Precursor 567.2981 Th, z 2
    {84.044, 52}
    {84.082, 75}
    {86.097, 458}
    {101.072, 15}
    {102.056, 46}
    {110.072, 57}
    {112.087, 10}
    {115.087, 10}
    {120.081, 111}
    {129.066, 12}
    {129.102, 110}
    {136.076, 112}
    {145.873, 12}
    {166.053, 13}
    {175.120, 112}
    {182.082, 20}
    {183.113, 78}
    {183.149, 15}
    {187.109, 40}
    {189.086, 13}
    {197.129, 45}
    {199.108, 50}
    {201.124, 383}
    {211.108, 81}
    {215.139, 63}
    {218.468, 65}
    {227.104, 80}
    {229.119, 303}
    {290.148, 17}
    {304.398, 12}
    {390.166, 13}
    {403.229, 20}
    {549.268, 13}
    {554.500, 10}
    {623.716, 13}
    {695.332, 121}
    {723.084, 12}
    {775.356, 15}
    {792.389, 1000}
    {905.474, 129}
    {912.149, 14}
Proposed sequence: EVLPEYLDR
Estimated confidence: 99%
Formula: C51H80N12O17
Monoisotopic mass: 1132.5764 Da
Explained intensity: 79%
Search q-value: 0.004
Protein's organism: Homo sapiens
Neutral mass: 1132.582 Da
Residues whose order the peaks leave open: E1-V2, E5-Y6
Annotated peaks:
y1: 175.120
y2: 290.148
y3: 403.229
y5: 695.332
y6: 792.389
y7: 905.474
b2: 229.119
y4-NH3: 549.268
y6-NH3: 775.356
b2-H2O: 211.108
a1: 102.056
a2: 201.124
internal PE-CO: 199.108
internal PE: 227.104
internal PEY: 390.166
E-H2O immonium: 84.044
L/I immonium: 86.097
R-NH3 immonium: 112.087
Y immonium: 136.076

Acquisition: Species sampled: Homo sapiens. Conditions of this sample: extract: MHC class I immunoprecipitated peptides. Protease: none. The instrument used was orbitrap.